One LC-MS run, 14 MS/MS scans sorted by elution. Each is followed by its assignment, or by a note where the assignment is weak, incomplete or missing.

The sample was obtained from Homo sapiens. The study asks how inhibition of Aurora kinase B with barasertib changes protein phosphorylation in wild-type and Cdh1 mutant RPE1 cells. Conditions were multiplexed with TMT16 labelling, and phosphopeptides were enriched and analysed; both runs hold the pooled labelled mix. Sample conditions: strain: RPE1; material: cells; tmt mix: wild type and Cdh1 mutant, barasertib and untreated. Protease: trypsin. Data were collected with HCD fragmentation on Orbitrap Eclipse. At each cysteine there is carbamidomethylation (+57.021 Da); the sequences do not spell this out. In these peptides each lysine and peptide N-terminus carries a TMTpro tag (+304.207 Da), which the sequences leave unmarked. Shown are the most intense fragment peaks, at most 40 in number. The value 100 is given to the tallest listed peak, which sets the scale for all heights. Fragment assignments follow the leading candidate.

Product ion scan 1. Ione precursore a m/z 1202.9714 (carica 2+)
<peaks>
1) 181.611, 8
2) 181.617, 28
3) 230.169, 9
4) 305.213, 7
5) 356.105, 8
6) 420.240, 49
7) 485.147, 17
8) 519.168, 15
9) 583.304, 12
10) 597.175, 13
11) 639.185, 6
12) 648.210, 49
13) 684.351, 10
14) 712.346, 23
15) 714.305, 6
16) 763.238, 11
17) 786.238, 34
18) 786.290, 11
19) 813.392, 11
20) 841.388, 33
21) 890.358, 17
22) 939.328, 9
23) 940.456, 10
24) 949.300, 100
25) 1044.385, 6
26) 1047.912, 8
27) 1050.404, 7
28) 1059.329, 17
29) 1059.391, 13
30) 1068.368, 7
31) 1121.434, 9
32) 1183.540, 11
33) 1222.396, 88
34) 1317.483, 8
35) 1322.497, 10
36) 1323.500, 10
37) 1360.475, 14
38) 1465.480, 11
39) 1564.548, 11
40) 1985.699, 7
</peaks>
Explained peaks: 519.168 y4, 648.210 y5, 763.238 y6, 949.300 y8, 1222.396 y11, 1465.480 y14, 1564.548 y15, 1985.699 y18, 420.240 b1, 583.304 b2, 712.346 b3, 841.388 b4, 940.456 b5, 1183.540 b8, 684.351 a3, 813.392 a4, 305.213 intact tag
Proposed sequence: DYEEVGADSADGEDEGEEY plus a sodium ion in place of a proton (+21.982 Da), site not determined, fairly high
Protein's organism: Homo sapiens; Precursor neutral mass: 2403.928 Da

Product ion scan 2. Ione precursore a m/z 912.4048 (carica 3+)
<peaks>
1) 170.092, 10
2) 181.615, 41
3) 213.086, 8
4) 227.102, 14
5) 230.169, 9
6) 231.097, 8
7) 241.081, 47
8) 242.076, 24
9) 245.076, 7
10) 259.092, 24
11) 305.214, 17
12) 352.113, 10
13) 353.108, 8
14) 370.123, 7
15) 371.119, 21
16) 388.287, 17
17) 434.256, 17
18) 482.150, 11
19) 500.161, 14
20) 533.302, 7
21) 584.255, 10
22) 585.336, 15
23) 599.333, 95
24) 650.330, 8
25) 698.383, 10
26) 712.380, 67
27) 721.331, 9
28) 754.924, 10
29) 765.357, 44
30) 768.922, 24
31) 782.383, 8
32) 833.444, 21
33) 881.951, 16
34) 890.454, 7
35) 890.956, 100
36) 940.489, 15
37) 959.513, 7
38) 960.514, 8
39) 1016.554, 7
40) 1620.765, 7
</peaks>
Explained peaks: 533.302 y5, 959.513 y9, 721.331 b4, 305.214 intact tag, 960.514 y9 M+1
Proposed sequence: DGEDLDS[Phospho]QGDGSSQPDTISIASR as its M+1 isotope, low or DGEDLDSQGDGS[Phospho]SQPDTISIASR as its M+1 isotope, very low or DGEDLDSQGDGSS[Phospho]QPDTISIASR as its M+1 isotope, very low
Same sequence; the site is what is uncertain.
Precursor neutral mass: 2734.193 Da (M+1 peak)

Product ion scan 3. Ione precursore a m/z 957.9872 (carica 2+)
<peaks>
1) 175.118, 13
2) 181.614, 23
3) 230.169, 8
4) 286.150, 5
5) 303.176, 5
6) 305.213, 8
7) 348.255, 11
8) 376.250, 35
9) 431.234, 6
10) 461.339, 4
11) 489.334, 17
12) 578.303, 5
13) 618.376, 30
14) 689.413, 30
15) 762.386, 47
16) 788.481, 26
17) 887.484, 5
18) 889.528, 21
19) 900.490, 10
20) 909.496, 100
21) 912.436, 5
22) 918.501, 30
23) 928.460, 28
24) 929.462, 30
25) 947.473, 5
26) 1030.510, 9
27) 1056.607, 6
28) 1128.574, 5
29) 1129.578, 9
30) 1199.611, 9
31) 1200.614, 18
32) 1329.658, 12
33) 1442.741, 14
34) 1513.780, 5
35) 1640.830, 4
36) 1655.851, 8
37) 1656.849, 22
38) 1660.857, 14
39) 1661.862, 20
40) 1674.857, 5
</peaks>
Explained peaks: 175.118 y1, 303.176 y2, 431.234 y3, 578.303 y4, 762.386 y6, 376.250 b1, 489.334 b2, 618.376 b3, 689.413 b4, 788.481 b5, 889.528 b6, 286.150 y2-17, 928.460 y8-98, 1128.574 y10-98, 1199.611 y11-98, 348.255 a1, 461.339 a2, 305.213 intact tag, 929.462 y8-98 M+1
Proposed sequence: ALEAVTPS[Phospho]PSFQQR, high
Precursor mass error: +1.3 ppm; Protein's organism: Homo sapiens; Precursor neutral mass: 1913.960 Da; Residues the ladder does not order: P7-S8, P9-S10

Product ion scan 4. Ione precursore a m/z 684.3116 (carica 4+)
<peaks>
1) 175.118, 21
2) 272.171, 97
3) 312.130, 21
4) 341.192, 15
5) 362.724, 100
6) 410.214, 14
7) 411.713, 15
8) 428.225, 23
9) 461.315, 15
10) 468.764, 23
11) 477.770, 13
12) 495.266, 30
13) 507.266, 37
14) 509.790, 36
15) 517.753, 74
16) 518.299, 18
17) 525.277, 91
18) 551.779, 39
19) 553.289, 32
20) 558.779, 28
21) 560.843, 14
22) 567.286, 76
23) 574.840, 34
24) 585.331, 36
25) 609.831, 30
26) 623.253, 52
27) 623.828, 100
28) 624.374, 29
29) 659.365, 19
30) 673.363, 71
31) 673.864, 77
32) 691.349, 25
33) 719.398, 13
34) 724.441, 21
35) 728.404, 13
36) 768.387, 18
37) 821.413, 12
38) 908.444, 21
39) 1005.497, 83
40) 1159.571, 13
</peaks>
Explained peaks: 175.118 y1, 272.171 y2, 623.253 y5, 312.130 y5^2, 461.315 b1, 411.713 b4^2, 517.753 b6^2, 567.286 b7^2, 623.828 b8^2, 673.363 b9^2, 341.192 y3-98, 428.225 y4-98, 525.277 y5-98, 724.441 b4-98, 362.724 b4-98^2, 468.764 b6-98^2, 518.299 b7-98^2, 558.779 b7-17^2, 574.840 b8-98^2, 624.374 b9-98^2, 673.864 b9^2 M+1
Proposed sequence: RPPS[Phospho]PDVIVLS[Phospho]DNEQPSS[Phospho]PR, high
Precursor mass error: +1.3 ppm; Protein's organism: Homo sapiens; Precursor neutral mass: 2733.217 Da; Residues the ladder does not order: P2-S4, P5-D6, L10-Q15, P16-S18

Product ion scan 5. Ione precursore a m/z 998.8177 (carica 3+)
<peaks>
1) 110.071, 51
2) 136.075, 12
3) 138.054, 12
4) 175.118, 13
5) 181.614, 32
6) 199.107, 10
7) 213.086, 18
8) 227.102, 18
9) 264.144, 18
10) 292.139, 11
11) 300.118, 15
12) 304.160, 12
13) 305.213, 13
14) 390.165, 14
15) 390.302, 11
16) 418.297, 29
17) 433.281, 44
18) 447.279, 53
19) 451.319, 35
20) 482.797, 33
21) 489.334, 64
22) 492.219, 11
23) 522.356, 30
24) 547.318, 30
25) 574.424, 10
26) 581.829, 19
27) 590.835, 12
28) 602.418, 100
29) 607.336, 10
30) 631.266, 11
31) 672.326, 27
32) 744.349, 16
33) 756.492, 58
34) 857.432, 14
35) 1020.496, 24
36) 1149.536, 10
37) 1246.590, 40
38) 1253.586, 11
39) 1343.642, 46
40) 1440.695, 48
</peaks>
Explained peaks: 451.319 y1, 522.356 y2, 607.336 b3, 305.213 intact tag
Proposed sequence: NSTLS[Phospho]DSGMIDNLPDSPDEVAK as its M+1 isotope, very low or NSTLSDSGMIDNLPDS[Phospho]PDEVAK as its M+1 isotope, very low
Same sequence; the site is what is uncertain.
Precursor neutral mass: 2993.431 Da (M+1 peak)

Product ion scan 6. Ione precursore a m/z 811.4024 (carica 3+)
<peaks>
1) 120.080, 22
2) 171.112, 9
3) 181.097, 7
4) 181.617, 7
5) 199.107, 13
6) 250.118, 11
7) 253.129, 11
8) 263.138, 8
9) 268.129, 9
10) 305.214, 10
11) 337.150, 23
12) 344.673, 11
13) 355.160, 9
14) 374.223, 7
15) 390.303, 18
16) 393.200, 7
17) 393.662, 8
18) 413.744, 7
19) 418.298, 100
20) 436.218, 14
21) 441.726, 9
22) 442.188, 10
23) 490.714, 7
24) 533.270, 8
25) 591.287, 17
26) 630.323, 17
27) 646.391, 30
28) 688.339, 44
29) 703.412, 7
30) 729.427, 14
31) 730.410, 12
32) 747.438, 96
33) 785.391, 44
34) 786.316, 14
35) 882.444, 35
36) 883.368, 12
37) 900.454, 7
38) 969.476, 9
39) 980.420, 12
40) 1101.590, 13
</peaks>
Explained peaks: 253.129 y2, 786.316 y7, 393.662 y7^2, 883.368 y8, 442.188 y8^2, 980.420 y9, 490.714 y9^2, 418.298 b1, 646.391 b3, 747.438 b4, 591.287 y6-98, 688.339 y7-98, 344.673 y7-98^2, 785.391 y8-98, 393.200 y8-98^2, 882.444 y9-98, 441.726 y9-98^2, 969.476 y10-98, 729.427 b4-18, 1101.590 b8-18, 390.303 a1, 171.112 int(TP-28), 181.097 int(TP-18), 199.107 int(TP), 120.080 imm(F), 305.214 intact tag
Proposed sequence: IPMTPTSSFVSPPPPTAS[Phospho]PH, medium or IPMTPTSSFVSPPPPT[Phospho]ASPH, very low
Same sequence; the site is what is uncertain.
Protein's organism: Homo sapiens; Precursor neutral mass: 2431.185 Da

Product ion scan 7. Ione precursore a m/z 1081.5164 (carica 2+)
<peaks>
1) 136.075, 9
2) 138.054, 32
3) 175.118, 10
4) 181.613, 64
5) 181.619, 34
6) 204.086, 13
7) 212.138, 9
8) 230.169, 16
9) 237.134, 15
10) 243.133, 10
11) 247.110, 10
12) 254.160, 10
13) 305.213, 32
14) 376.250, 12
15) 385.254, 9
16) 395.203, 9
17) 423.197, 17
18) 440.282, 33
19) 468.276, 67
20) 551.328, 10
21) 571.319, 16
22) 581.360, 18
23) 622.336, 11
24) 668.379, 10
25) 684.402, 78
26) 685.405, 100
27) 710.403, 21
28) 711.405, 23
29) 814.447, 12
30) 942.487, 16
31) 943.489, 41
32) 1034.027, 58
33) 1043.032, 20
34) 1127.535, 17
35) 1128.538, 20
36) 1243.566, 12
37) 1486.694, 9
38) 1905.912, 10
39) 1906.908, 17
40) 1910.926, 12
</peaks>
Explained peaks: 684.402 y6, 942.487 y8, 468.276 b1, 581.360 b2, 710.403 b3, 440.282 a1, 136.075 imm(Y), 305.213 intact tag
Proposed sequence: YIEIDS[Phospho]DEEPRGELL, medium
Precursor neutral mass: 2161.018 Da

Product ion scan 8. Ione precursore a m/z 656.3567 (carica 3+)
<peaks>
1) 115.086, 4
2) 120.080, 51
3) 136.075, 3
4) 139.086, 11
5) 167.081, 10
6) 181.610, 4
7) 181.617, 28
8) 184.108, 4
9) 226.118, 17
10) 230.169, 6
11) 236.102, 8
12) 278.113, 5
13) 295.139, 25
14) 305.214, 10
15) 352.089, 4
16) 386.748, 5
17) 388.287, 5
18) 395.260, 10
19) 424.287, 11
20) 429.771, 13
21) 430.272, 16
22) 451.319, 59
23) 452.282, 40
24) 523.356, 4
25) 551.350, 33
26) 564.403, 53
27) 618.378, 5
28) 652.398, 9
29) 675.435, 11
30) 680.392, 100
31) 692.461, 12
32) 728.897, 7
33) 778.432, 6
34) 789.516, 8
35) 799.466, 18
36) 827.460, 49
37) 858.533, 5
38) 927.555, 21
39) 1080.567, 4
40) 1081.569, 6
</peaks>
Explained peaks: 451.319 y1, 564.403 y2, 692.461 y3, 789.516 y4, 395.260 y4^2, 452.282 b1, 551.350 b2, 680.392 b3, 827.460 b4, 675.435 y3-17, 386.748 y4-17^2, 858.533 y5-98, 429.771 y5-98^2, 1080.567 b7-98, 424.287 a1, 523.356 a2, 652.398 a3, 799.466 a4, 226.118 int(PQ), 352.089 int(PSS[Phospho]), 120.080 imm(F), 305.214 intact tag
Proposed sequence: FVEFPSS[Phospho]PQLK, fairly high
Precursor mass error: +1.0 ppm; Protein's organism: Homo sapiens; Precursor neutral mass: 1966.048 Da; Residues the ladder does not order: P5-S7

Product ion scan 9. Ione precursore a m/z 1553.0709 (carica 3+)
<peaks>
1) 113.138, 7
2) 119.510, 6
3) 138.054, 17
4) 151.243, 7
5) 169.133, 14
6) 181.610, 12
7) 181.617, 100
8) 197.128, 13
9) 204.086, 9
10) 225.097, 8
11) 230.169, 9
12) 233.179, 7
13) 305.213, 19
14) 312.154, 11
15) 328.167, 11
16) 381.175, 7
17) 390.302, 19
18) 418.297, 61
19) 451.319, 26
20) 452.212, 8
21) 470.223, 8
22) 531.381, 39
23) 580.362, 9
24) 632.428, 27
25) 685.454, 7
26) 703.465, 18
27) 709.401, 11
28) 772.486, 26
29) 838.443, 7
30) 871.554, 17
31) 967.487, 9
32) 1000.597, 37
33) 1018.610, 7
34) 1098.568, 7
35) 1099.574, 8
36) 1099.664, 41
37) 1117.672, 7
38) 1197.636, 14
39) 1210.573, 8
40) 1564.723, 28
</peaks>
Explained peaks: 451.319 y1, 580.362 y2, 709.401 y3, 838.443 y4, 967.487 y5, 1210.573 y7, 1564.723 y10, 418.297 b1, 531.381 b2, 632.428 b3, 703.465 b4, 1098.568 b7, 1197.636 b8, 685.454 b4-18, 772.486 b5-98, 871.554 b6-98, 1000.597 b7-98, 1099.664 b8-98, 390.302 a1, 169.133 int(VP-28), 197.128 int(VP), 225.097 int(SH), 312.154 int(PVD), 328.167 int(PVM), 470.223 int(PVDSA), 305.213 intact tag, 1099.574 b7 M+1
Proposed sequence: LLTAS[Phospho]VEVPVDSAPVMEEDTNGESHVPQENEEEEEK as its M+2 isotope, fairly high
Protein's organism: Homo sapiens; Precursor neutral mass: 4656.191 Da (M+2 peak); Residues the ladder does not order: S5-E7, P9-V26, P27-E29, N30-E31

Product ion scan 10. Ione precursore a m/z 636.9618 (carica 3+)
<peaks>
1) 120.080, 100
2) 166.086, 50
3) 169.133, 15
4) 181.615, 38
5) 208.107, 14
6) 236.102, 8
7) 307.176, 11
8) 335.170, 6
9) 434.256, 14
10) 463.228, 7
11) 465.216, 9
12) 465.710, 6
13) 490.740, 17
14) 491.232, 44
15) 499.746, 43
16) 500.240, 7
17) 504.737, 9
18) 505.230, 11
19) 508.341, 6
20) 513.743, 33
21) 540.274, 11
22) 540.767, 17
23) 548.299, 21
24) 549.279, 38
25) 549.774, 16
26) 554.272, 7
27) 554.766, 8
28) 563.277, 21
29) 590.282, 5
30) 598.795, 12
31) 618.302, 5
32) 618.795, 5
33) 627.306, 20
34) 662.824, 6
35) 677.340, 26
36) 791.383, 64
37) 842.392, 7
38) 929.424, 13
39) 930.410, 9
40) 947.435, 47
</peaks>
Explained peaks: 166.086 y1, 540.274 y5, 434.256 b1, 548.299 b2, 677.340 b3, 791.383 b4, 947.435 b6-98, 120.080 imm(F)
Proposed sequence: ENENSS[Phospho]PVAGAFGVF, medium or ENENS[Phospho]SPVAGAFGVF, very low
Same sequence; the site is what is uncertain.
Protein's organism: Homo sapiens; Precursor neutral mass: 1907.864 Da

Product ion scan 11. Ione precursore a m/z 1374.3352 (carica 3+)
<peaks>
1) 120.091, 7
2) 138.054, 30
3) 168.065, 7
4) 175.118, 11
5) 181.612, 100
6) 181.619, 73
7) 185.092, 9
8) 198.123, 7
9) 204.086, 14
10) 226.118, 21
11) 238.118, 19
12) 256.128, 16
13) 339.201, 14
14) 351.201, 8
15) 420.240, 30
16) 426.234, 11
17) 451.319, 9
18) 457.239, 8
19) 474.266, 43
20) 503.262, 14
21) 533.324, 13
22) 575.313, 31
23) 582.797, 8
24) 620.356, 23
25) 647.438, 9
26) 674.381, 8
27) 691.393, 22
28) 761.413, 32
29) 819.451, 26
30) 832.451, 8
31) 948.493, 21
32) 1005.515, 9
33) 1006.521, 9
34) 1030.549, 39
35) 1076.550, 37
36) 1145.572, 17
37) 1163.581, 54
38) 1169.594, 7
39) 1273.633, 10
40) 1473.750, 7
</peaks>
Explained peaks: 175.118 y1, 474.266 y4, 575.313 y5, 674.381 y6, 761.413 y7, 832.451 y8, 1030.549 y10, 420.240 b1, 533.324 b2, 620.356 b3, 691.393 b4, 819.451 b5, 948.493 b6, 1005.515 b7, 1076.550 b8, 1163.581 b9, 457.239 y4-17, 1273.633 y13-98, 1473.750 y15-98, 1145.572 b9-18, 185.092 int(SP), 198.123 int(PQ-28), 226.118 int(PQ), 238.118 int(ASP-18), 256.128 int(ASP), 339.201 int(PQL), 426.234 int(SPQL), 1006.521 b7 M+1
Proposed sequence: DISAQEGASPASLMAMGTTSPQLSLSSS[Phospho]PTASVTPTTR as its M+1 isotope, low or DISAQEGASPASLMAMGTTSPQLSLSS[Phospho]SPTASVTPTTR as its M+1 isotope, very low or DISAQEGASPASLMAMGTTSPQLSLS[Phospho]SSPTASVTPTTR as its M+1 isotope, very low
Same sequence; the site is what is uncertain.
Protein's organism: Homo sapiens; Precursor neutral mass: 4119.984 Da (M+1 peak)

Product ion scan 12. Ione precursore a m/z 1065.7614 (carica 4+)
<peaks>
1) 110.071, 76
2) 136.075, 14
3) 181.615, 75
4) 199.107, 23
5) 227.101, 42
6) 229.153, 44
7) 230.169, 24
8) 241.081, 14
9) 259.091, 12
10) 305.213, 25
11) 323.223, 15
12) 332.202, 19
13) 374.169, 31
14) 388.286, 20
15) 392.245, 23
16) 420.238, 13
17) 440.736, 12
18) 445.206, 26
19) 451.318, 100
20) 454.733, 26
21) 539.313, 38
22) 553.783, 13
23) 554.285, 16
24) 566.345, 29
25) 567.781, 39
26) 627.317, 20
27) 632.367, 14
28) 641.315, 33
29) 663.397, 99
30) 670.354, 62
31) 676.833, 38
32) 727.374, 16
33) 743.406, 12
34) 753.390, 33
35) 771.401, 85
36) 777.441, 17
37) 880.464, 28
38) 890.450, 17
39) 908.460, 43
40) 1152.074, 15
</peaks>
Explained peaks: 451.318 y1, 566.345 y2, 663.397 y3, 332.202 y3^2, 777.441 y4, 392.245 b1, 539.313 b2, 670.354 b3, 771.401 b4, 908.460 b5, 454.733 b5^2, 567.781 b7^2, 641.315 b8^2, 676.833 b9^2, 753.390 b4-18, 890.450 b5-18, 743.406 a4, 880.464 a5, 199.107 int(PE-28), 227.101 int(PE), 241.081 int(EE-18), 259.091 int(EE), 374.169 int(PEF), 445.206 int(PEFA), 110.071 imm(H), 305.213 intact tag
Proposed sequence: SFMTHPEFAIEEELPRT[Phospho]PLLDEEEEENPDK, fairly high
Precursor mass error: +0.2 ppm; Protein's organism: Homo sapiens; Precursor neutral mass: 4259.016 Da; Residues the ladder does not order: P6-E7, I10-E26

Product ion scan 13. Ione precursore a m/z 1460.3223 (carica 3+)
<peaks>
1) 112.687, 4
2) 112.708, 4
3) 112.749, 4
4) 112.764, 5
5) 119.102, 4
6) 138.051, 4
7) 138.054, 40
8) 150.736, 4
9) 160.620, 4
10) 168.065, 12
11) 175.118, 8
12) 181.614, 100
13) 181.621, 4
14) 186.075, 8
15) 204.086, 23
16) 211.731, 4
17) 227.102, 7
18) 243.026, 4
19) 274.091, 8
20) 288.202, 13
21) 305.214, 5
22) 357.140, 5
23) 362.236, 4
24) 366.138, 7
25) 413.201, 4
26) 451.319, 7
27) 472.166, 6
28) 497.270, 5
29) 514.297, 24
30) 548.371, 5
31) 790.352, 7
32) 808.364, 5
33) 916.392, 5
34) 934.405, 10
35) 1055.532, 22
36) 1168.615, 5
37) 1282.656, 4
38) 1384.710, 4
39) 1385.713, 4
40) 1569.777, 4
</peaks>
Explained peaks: 175.118 y1, 288.202 y2, 514.297 y4, 1055.532 y9, 1168.615 y10, 1282.656 y11, 1569.777 y14, 362.236 b1, 808.364 b5, 497.270 y4-17, 790.352 b5-18, 934.405 b7-98, 357.140 int(PSGD), 413.201 int(PSEV), 472.166 int(PSGDD), 305.214 intact tag
Proposed sequence: GDSEDGS[Phospho]PSGTNAETPSGDDFSLSLADTNLPSEVEPELR as its M+2 isotope, low or GDSEDGSPSGTNAET[Phospho]PSGDDFSLSLADTNLPSEVEPELR as its M+2 isotope, very low
Same sequence; the site is what is uncertain.
Precursor neutral mass: 4377.945 Da (M+2 peak)

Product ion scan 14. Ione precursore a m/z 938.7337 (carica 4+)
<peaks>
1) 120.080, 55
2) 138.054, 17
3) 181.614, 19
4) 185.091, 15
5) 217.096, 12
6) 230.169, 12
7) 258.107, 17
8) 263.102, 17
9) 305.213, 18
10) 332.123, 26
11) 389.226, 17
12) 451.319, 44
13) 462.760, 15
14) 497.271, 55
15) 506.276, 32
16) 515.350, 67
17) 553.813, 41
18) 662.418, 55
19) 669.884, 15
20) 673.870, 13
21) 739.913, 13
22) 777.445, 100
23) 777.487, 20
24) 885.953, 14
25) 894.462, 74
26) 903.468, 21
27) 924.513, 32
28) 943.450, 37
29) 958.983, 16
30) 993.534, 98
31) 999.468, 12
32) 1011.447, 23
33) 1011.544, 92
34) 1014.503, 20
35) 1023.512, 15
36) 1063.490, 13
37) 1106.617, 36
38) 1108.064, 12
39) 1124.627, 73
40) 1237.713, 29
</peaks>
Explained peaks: 451.319 y1, 943.450 y13^2, 515.350 b2, 662.418 b3, 777.445 b4, 924.513 b5, 1011.544 b6, 1124.627 b7, 1237.713 b8, 673.870 y9-98^2, 894.462 y13-98^2, 958.983 y14-98^2, 1063.490 y15-17^2, 1108.064 y17-98^2, 993.534 b6-18, 1106.617 b7-18, 258.107 int(QE), 263.102 int(FD), 120.080 imm(F), 305.213 intact tag
Proposed sequence: PLFDFSLITTGIQEPQTDETRNS[Phospho]PTQK, medium or PLFDFSLITTGIQEPQTDET[Phospho]RNSPTQK, very low
Same sequence; the site is what is uncertain.
Protein's organism: Homo sapiens; Precursor neutral mass: 3750.906 Da